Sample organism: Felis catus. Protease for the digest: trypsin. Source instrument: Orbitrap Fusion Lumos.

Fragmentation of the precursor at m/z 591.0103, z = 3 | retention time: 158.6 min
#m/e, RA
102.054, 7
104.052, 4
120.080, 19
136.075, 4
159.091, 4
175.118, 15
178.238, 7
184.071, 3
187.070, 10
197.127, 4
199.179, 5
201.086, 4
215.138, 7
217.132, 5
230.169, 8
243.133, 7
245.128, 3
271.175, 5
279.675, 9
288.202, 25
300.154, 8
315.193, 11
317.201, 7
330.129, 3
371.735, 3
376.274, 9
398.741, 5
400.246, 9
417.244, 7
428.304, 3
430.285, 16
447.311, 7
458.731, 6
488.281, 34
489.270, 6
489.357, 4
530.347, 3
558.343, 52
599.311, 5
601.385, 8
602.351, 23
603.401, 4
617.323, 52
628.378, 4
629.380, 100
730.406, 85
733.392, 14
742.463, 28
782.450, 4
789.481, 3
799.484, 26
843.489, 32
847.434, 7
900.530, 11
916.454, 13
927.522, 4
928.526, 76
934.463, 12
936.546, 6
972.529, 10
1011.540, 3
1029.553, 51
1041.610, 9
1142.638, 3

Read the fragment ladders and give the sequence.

The 3+ precursor ion, m/z 591.0103, has neutral mass 1770.009 Da.

y ions: C-terminus first, starting mass water plus a proton (19.018):
y1 175.118: +156.100 = R
y2 288.202: +113.084 = L/I
y3 417.244: +129.042 = E
y4 488.281: +71.037 = A
y5 617.323: +129.042 = E
y6 730.406: +113.083 = L/I
y7 843.489: +113.083 = L/I
y8 972.529: +129.040 = E
y9 1029.553: +57.024 = G
y10 1142.638: +113.085 = L/I
Remaining mass between the last y ion and MH+: 628.38 = a gap (residues unknown)

Series: b; read from: N-terminus; start: a proton (1.007):
b1 317.201: +316.194 = S with the terminal +229.16
b2 430.285: +113.084 = L/I
b3 558.343: +128.058 = Q
b4 629.380: +71.037 = A
b5 742.463: +113.083 = L/I
b6 799.484: +57.021 = G
b7 928.526: +129.042 = E
b8 1041.610: +113.084 = L/I

With a calculated mass of 1770.009 Da, (tmt)-SLQALGEIIEAELR is the matched peptide. Telling L from I takes more than these masses.

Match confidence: near certain, 99%
Annotation: 102.054 -> Imm-E, 175.118 -> y1, 187.070 -> internal GE, 201.086 -> internal EA, 215.138 -> internal EI-CO, 230.169 -> tag ion, 243.133 -> internal EI, 271.175 -> y2-NH3, 288.202 -> y2, 300.154 -> internal LGE, 317.201 -> b1, 330.129 -> internal EAE, 417.244 -> y3, 430.285 -> b2, 488.281 -> y4, 530.347 -> a3, 558.343 -> b3, 599.311 -> y5-H2O, 601.385 -> a4, 617.323 -> y5, 629.380 -> b4, 730.406 -> y6, 742.463 -> b5, 782.450 -> b6-NH3, 799.484 -> b6, 843.489 -> y7, 900.530 -> a7, 928.526 -> b7, 972.529 -> y8, 1011.540 -> y9-H2O, 1029.553 -> y9, 1041.610 -> b8, 1142.638 -> y10